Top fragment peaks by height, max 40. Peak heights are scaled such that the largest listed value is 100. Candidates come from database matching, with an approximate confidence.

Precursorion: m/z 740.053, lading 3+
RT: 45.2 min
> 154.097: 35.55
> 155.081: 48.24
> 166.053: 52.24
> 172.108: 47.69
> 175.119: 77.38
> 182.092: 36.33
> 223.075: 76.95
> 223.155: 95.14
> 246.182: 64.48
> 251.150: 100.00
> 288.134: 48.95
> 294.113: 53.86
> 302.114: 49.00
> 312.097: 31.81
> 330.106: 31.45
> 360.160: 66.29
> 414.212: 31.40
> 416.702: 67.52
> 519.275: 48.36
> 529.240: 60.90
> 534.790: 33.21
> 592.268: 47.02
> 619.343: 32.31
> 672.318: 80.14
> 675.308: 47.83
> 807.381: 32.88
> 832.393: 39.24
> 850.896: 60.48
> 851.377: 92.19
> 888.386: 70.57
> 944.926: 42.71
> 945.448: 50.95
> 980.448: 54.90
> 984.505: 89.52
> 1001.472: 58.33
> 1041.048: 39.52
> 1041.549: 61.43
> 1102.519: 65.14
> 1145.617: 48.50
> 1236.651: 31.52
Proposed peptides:
  HLDESHLLQGDKNLVGSEVK | 90%
Calculated monoisotopic mass: 2217.1390 Da
Bonds covered: 7 of 19
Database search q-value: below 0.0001
From protein: Lysine-specific demethylase 3A (Kdm3a, Q6PCM1)
Location: 177-196
Measured neutral mass: 2217.137 Da
Order taken from the database: D3-H6, L8-Q9, G10-V15, G16-E18, V19-K20
Annotated peaks: 246.18 [y2 +VK] | 519.28 [y5 +GSE] | 1145.62 [y11] | 984.51 [y18²⁺] | 1041.05 [y19²⁺ +L] | 251.15 [b2 +HL] | 360.16 [b6²⁺] | 832.39 [b7 +L] | 416.70 [b7²⁺] | 223.16 [a2] | 1041.55 [y19²⁺+i]

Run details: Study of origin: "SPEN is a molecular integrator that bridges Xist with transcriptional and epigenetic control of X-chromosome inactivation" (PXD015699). This sample is of Mus musculus origin. Sample details: material: nuclear extract; extract: GFP-trap immunoprecipitate. The proteins had been digested by trypsin. Which instrument and fragmentation? Q Exactive HF-X and HCD.